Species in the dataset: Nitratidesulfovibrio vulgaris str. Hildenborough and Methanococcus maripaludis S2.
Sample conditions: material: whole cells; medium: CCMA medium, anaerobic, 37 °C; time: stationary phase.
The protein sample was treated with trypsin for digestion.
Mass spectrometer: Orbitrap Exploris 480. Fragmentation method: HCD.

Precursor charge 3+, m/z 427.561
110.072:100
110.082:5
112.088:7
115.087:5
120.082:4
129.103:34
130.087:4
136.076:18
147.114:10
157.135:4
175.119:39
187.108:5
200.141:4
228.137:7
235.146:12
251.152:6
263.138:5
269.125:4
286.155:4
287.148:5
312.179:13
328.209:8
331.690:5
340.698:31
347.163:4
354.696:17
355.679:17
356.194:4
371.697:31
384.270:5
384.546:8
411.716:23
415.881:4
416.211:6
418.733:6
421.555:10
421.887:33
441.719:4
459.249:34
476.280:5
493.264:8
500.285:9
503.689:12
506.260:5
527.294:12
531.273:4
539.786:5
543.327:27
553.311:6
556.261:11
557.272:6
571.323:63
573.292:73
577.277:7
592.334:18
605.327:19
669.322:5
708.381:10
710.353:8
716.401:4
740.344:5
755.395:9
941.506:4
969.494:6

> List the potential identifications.
ERITAHNFHR 99%

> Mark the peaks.
| m/z | ion |
|---|---|
| 110.072 | Imm-H |
| 573.292 | y4 |
| 571.323 | b5 |
| 175.119 | y1 |
| 459.249 | y3 |
| 421.887 | precursor-NH3^3 |
| 543.327 | a5 |
| 411.716 | b7^2 |
| 354.696 | b6^2 |
| 355.679 | y5^2 |
| 312.179 | y2 |
| 556.261 | y4-NH3 |
| 421.555 | precursor-H2O^3 |
| 708.381 | b6 |
| 500.285 | b4 |
| 384.546 | y9^3 |
| 710.353 | y5 |
| 112.088 | Imm-R-NH3 |
| 553.311 | b5-H2O |
| 969.494 | b8 |
| 287.148 | y4^2 |
| 120.082 | Imm-F |
| 269.125 | b2-NH3 |
| 286.155 | b2 |
| 347.163 | y5-NH3^2 |
| 441.719 | y7^2 |